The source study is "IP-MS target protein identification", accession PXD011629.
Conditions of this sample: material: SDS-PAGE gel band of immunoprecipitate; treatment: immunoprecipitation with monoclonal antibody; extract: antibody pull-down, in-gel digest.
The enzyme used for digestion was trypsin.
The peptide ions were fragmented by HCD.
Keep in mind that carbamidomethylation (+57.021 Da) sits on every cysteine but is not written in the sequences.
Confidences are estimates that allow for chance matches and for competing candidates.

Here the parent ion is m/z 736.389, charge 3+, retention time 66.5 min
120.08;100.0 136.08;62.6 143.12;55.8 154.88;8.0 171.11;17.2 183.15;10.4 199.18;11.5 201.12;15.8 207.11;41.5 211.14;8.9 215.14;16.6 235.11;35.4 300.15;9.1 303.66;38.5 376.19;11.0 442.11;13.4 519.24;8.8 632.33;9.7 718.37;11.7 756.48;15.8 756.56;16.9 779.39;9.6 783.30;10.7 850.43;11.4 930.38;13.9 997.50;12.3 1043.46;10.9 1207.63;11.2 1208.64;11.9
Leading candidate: YAFPLAHSLPLFAFLNEEK
Estimated confidence: 90%
Alternatives: nothing close
PTMs: none
Cleavages seen: 7 of 18
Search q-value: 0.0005
From protein: Myotubularin (MTM1, Q13496)
Position in protein: 140-158
Taxon: Homo sapiens
Observed mass: 2206.145 Da
Fragment ions:
mz,ion
120.08,imm(F)
136.08,imm(Y)
183.15,internal-PL-CO
201.12,internal-SL
207.11,a2
211.14,internal-PL
235.11,b2
519.24,y4
632.33,y5
779.39,y6
850.43,y7
997.50,y8
1207.63,y10
1208.64,y10 M+1